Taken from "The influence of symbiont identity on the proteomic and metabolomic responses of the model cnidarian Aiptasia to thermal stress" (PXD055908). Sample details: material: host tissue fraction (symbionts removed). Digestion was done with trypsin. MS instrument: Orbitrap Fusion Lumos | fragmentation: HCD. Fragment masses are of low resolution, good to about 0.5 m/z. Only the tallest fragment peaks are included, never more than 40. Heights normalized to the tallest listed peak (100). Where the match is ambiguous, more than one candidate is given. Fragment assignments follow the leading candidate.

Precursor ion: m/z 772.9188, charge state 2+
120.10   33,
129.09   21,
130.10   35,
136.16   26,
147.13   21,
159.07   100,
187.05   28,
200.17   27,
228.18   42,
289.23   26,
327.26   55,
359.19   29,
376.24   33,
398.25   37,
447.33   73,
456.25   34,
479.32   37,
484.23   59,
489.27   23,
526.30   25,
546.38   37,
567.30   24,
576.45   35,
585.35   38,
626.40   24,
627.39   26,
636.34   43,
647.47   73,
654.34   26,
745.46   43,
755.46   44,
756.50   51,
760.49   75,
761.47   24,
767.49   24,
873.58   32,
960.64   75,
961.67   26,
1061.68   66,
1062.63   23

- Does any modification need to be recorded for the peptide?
  Yes, the peptide is modified: cyclisation to pyroglutamate on the N-terminus.

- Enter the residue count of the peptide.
  Residues: 15.

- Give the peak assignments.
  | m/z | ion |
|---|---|
| 159.07 | immonium W |
| 760.49 | y8 |
| 960.64 | y10 |
| 647.47 | y7 |
| 1061.68 | y11 |
| 484.23 | b4 |
| 585.35 | b5 |
| 576.45 | y6 |
| 456.25 | a4 |
| 873.58 | y9 |
| 200.17 | y2-H2O |
| 961.67 | y10 isotope |
| 654.34 | b6-H2O |
| 289.23 | y3 |
| 567.30 | b5-H2O |
| 767.49 | b7-H2O |
| 761.47 | y8 isotope |
| 489.27 | y5 |
| 1062.63 | y11 isotope |
| 129.09 | y1-H2O |
| 147.13 | y1 |

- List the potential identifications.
  (-17.03)-QSVWTSLIASSIAAK (confident)

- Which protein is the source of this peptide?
  Dihydropteridine reductase (A0A913XTN1), residues 107 to 121.

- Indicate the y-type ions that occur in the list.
  y1, y3, y5, y6, y7, y8, y9, y10 and y11.